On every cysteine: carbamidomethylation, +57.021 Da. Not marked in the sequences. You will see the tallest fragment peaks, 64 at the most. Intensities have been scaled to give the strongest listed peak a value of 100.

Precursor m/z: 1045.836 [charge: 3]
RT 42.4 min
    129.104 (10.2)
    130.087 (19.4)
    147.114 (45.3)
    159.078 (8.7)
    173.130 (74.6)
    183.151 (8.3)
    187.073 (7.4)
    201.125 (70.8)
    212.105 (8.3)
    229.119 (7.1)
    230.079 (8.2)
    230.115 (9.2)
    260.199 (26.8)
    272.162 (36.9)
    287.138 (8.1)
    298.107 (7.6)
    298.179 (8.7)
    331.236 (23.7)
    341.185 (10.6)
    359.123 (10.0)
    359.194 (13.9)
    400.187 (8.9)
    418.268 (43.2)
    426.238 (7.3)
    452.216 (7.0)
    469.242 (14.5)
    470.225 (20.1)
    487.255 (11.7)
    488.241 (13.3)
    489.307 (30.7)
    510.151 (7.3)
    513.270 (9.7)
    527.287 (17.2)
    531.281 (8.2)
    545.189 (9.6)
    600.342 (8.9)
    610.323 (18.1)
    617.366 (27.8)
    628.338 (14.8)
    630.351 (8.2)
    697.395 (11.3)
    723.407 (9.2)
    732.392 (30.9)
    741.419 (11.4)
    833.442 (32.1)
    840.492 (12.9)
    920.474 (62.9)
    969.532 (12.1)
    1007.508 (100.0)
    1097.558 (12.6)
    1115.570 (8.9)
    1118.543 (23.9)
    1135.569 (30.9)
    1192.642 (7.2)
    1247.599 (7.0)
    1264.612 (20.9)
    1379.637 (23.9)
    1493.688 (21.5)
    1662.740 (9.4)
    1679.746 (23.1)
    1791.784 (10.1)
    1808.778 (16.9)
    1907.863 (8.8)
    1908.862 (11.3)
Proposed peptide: TVASQPISTQ[Deamidated]TLVEGENDEQSSTDQASAIK
Estimated probability: 50%
Competing matches: TVASQPISTQTLVEGENDEQSSTDQASAIK via the M+1 peak (45%)
Fragment ions, taking the likeliest candidate:
y1-18: 129.10
y1-17: 130.09
y1: 147.11
int(AS): 159.08
a2: 173.13
int(EG): 187.07
b2: 201.13
int(ASA-18): 212.11
int(VE): 229.12
int(ND): 230.08
int(ASA): 230.12
y2: 260.20
b3: 272.16
int(ASQ): 287.14
int(PIS): 298.18
y3: 331.24
b4-18: 341.19
int(END): 359.12
b4: 359.19
y4: 418.27
int(SQPI): 426.24
b5-18: 469.24
b5-17: 470.23
b5: 487.26
y5: 489.31
y6-17: 600.34
y6: 617.37
b7: 697.40
y7: 732.39
y8: 833.44
y9: 920.47
y10: 1007.51
b11-18: 1097.56
b11: 1115.57
y11-17: 1118.54
y11: 1135.57
y12: 1264.61
y13: 1379.64
y14: 1493.69
y16: 1679.75
y17: 1808.78
y18: 1907.86
y18 13C: 1908.86

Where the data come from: The digest was prepared with trypsin. Instrument = Orbitrap Exploris 480; fragmentation = HCD.